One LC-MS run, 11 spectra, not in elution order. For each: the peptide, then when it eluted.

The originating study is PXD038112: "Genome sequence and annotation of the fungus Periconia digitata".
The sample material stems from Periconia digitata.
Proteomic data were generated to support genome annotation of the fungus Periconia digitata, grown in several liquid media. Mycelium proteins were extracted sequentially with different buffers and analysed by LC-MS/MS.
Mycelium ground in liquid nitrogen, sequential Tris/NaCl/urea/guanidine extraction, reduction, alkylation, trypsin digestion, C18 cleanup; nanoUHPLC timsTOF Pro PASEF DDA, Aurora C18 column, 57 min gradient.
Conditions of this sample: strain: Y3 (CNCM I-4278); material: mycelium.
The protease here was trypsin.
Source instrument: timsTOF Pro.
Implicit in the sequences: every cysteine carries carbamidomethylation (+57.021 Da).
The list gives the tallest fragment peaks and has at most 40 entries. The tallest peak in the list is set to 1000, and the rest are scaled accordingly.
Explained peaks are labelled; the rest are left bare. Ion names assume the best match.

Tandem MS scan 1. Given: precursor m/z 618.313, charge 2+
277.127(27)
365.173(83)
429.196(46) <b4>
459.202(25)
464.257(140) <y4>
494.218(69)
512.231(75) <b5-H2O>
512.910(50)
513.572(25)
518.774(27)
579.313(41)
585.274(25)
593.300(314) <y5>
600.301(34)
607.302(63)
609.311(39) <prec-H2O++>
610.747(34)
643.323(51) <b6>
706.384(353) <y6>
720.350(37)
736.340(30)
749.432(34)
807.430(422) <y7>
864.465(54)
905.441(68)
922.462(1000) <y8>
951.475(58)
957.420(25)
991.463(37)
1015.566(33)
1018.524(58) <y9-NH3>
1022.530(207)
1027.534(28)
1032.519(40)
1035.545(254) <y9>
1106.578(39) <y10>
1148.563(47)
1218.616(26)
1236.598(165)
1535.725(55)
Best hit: EAIDTLEFAAR (99%)
Recorded at 29.6 min

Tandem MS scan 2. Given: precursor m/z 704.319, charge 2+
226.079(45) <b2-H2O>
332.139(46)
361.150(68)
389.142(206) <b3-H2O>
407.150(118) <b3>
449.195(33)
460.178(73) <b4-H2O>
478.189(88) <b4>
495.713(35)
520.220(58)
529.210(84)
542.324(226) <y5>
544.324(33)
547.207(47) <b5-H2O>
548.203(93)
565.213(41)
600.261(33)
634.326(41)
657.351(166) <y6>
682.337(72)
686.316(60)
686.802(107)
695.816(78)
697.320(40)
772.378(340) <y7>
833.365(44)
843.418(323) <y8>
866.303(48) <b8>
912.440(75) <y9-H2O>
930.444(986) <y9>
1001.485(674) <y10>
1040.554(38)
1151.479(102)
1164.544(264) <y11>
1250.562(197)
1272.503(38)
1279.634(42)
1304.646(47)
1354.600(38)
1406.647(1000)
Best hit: ENYASADDPLNAK (99%)
Recorded at 18.5 min

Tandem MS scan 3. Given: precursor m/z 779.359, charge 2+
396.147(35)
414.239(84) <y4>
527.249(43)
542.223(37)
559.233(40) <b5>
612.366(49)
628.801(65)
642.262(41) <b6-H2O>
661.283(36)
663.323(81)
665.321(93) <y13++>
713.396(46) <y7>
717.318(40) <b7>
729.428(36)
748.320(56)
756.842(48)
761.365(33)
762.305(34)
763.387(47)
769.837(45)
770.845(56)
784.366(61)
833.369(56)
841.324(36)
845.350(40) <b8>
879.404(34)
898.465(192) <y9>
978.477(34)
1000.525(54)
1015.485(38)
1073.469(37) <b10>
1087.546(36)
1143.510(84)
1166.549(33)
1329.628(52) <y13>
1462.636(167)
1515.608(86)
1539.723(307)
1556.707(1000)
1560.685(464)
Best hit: EVDQSTGQDLAPAAR (90%)
Recorded at 15.2 min

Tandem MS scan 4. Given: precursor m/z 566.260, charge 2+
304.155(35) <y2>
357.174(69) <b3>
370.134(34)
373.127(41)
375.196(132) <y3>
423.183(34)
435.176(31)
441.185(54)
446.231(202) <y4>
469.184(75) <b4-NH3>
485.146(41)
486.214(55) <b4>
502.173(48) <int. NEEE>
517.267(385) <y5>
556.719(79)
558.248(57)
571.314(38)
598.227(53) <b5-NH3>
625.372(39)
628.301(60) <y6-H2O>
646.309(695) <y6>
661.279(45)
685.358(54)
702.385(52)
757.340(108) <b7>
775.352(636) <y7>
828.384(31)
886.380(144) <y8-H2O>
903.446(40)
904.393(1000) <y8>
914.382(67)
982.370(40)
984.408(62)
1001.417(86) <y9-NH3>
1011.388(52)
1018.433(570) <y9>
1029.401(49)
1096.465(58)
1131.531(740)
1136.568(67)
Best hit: LNEEEAAAER (99%)
Recorded at 10.0 min

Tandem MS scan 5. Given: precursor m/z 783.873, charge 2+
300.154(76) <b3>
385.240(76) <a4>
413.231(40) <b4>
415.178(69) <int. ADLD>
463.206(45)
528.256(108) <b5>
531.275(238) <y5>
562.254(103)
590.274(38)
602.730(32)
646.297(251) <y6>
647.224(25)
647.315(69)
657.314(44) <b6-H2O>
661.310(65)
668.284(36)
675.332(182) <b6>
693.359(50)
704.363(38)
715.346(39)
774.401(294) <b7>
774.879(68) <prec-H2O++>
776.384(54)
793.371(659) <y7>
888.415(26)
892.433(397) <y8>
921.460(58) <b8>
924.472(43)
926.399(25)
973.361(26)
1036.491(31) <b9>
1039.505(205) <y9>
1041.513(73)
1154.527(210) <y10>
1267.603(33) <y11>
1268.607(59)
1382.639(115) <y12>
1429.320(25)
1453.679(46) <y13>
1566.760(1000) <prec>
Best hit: IADLDFVFDPSAEK (99%)
Recorded at 37.7 min

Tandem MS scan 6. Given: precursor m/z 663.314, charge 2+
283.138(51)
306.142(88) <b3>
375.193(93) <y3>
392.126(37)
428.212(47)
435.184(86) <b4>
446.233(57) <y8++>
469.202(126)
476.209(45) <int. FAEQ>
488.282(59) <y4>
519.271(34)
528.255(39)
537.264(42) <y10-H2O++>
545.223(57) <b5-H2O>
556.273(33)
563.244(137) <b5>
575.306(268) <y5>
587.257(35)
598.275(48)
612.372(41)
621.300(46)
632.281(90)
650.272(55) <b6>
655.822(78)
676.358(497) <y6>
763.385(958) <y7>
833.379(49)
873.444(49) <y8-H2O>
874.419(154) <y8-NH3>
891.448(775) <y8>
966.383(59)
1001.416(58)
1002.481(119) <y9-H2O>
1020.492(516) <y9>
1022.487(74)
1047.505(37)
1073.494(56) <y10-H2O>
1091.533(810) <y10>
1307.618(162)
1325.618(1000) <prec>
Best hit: SFAEQSTSLEAR (99%)
Recorded at 16.3 min

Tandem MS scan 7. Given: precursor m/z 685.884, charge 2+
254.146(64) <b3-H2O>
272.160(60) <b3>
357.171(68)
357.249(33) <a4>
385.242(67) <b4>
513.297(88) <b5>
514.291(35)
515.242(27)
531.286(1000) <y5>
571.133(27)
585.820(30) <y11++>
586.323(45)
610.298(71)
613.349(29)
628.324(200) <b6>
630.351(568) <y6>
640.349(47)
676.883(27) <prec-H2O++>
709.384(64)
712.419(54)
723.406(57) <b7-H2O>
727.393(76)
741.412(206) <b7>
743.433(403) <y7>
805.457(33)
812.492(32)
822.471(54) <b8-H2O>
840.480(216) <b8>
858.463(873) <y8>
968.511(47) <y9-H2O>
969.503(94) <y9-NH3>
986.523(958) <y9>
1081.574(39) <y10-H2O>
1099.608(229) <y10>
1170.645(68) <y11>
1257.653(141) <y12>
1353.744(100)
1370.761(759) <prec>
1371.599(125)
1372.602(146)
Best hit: LSALQDIVPASTR (99%)
Recorded at 30.1 min

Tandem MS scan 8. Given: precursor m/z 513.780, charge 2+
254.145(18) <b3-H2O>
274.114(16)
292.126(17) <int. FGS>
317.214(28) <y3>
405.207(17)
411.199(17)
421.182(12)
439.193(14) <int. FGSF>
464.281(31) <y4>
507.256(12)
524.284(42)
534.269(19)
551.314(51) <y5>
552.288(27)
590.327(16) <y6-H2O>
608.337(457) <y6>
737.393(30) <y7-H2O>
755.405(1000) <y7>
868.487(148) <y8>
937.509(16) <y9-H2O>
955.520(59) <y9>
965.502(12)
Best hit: ASIFGSFLGK (99%)
Recorded at 34.9 min

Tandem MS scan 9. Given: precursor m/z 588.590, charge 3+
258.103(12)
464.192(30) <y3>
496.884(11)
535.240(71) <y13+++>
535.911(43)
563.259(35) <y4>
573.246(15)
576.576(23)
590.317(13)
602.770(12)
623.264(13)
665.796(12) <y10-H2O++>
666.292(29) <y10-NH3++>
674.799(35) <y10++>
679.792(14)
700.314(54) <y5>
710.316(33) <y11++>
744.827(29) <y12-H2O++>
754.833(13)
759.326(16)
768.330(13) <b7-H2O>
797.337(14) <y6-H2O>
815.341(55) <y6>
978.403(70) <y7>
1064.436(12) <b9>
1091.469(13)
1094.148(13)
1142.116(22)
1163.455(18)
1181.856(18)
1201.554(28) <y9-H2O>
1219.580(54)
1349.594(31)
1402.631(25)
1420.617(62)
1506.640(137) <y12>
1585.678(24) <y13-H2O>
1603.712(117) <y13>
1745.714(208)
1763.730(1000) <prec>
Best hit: CPSAEQLYDHVCER (90%)
Recorded at 19.8 min

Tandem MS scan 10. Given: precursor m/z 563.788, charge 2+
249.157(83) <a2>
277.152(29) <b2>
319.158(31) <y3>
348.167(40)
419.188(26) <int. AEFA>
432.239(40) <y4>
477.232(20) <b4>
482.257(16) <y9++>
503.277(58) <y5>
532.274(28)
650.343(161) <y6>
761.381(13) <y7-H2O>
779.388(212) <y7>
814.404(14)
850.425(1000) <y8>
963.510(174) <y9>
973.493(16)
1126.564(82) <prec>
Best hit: YLAEFAIGDK (99%)
Recorded at 28.9 min

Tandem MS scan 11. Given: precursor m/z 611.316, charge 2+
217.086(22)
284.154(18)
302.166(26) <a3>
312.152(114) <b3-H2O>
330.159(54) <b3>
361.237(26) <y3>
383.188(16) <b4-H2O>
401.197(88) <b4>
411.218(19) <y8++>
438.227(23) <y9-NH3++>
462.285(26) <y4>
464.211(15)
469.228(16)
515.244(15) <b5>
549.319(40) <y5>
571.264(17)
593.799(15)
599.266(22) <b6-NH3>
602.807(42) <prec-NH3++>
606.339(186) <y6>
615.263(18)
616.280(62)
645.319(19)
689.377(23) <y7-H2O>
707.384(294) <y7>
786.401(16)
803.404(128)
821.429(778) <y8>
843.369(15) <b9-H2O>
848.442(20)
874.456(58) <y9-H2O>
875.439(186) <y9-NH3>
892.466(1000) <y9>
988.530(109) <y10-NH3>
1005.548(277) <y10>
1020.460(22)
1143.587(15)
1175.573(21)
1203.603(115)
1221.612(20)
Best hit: DTIANTGSTTLK (99%)
Recorded at 14.9 min